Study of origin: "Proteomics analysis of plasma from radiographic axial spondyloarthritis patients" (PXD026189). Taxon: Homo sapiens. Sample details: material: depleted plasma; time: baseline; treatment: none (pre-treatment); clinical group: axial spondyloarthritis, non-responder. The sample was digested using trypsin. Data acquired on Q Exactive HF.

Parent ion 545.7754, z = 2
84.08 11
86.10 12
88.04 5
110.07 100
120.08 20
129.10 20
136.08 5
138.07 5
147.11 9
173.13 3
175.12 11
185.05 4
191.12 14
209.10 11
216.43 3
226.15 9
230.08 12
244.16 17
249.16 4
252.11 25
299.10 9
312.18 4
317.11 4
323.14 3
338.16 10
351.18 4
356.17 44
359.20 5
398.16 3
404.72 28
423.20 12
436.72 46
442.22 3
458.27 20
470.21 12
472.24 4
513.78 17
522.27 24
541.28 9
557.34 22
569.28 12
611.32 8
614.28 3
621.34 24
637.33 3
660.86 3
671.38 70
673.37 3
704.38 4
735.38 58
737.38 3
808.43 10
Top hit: FAHNVVTM[Oxidation]R [secure, 99%]
Modifications: oxidation on M8 | Chemical formula: C47H75N15O13S | Theoretical neutral mass: 1089.5389 Da | Cleavages seen: 7 of 8 | Protein: Inter-alpha-trypsin inhibitor heavy chain H3 (ITIH3, Q06033) | Position in protein: 58-66 | Species: Homo sapiens
Explained peaks: 175.12 -> y1, 423.20 -> y3, 522.27 -> y4, 621.34 -> y5, 735.38 -> y6, 436.72 -> y7 2+, 472.24 -> y8 2+, 356.17 -> b3, 470.21 -> b4, 569.28 -> b5, 359.20 -> y3-CH4SO, 458.27 -> y4-CH4SO, 557.34 -> y5-CH4SO, 671.38 -> y6-CH4SO, 404.72 -> y7-CH4SO 2+, 338.16 -> b3-H2O, 191.12 -> a2, 442.22 -> a4, 541.28 -> a5, 513.78 -> parent-CH4SO 2+, 209.10 -> internal-AH, 252.11 -> internal-HN, 323.14 -> internal-AHN, 351.18 -> internal-HNV, 110.07 -> Imm-H, 120.08 -> Imm-F